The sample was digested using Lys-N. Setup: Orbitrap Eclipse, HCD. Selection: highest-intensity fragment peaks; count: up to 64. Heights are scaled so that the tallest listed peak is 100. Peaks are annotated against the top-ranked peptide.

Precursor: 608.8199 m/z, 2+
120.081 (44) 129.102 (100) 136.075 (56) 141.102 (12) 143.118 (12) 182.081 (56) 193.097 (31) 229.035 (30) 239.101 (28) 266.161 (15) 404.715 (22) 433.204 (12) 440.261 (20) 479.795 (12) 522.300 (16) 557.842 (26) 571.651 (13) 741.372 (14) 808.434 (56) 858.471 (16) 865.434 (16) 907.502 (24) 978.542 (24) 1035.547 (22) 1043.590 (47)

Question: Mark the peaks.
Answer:
- y1 +Y, 182.081
- y2 +G, 239.101
- b2 +KH, 266.161
- b7, 808.434
- b7++, 404.715
- b8 +V, 907.502
- b9 +A, 978.542
- b10 +G, 1035.547
- immonium Y, 136.075

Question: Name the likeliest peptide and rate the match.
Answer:
- KHLDLSNVAGY	firm

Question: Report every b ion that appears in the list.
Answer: b2, b7, b8, b9 and b10.

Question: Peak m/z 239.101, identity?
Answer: The identity of the m/z 239.101 peak is y2: the last 2 residues (GY), charge 1+.

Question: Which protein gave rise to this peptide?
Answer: Protein kinase C and casein kinase substrate in neurons protein 2 (PACSIN2, Q9UNF0), residues 253 to 263.

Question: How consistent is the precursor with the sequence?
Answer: The calculated m/z equals 608.8197; accordingly, the error equals +0.4 ppm.